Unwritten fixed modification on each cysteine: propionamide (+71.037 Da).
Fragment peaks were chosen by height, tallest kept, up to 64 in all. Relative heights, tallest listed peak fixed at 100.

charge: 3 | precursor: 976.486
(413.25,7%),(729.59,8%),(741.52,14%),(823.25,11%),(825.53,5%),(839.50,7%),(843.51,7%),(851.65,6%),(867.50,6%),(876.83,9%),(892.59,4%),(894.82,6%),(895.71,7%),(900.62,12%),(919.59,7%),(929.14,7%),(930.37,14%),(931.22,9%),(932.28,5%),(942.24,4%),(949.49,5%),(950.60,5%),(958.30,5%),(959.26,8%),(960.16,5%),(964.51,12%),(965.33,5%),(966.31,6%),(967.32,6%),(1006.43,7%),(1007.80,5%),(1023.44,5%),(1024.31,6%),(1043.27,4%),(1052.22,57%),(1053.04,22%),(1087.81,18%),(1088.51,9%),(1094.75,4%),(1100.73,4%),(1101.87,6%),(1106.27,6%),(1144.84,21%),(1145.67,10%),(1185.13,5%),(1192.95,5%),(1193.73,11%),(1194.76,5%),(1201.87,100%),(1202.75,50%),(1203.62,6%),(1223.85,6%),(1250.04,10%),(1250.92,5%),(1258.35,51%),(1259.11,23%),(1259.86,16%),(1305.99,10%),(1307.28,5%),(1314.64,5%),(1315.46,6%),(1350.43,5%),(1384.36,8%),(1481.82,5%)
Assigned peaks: b4 413.25 | y12++ 741.52 | y13++ 823.25 | y7 843.51 | y23+++ 876.83 | y24+++ 900.62 | y15++ 930.37 | b10-NH3 964.51 | b10-NH3 isotope 965.33 | y17++ 1023.44 | y18++ 1052.22 | y19++ 1087.81 | y9 1100.73 | y20++ 1144.84 | y21++ 1201.87 | y22++ 1258.35 | y23-H2O++ or y23-NH3++ 1305.99 | y23++ 1314.64 | y24++ 1350.43 | y12 1481.82
Possible sequences:
1. IDALINNAGVSSQYPFHEQPLEDIEK, probability 0.99
Calculated monoisotopic mass: 2926.4349 Da; Share of listed intensity explained: 51%; Bonds covered: 13 of 25; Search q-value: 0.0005; Neutral mass: 2926.436 Da; Order not shown by the fragments: I1-D2, V10-S11, S12-Q13, P15-H17, E18-Q19, P20-K26

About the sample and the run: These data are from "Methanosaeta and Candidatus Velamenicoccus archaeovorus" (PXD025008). Sample details: run type: fraction series; organism: Methanosaeta and Candidatus Velamenicoccus archaeovorus (enrichment culture); material: cells; medium: methanogenic medium with limonene as carbon source; extract: 10 000 S pellet (10kS cells); fraction: gel slice 02. Proteins were cut into peptides with trypsin. The spectra come from LTQ Orbitrap Velos, and fragmentation was by CID. Fragment m/z values are accurate only to about 0.5.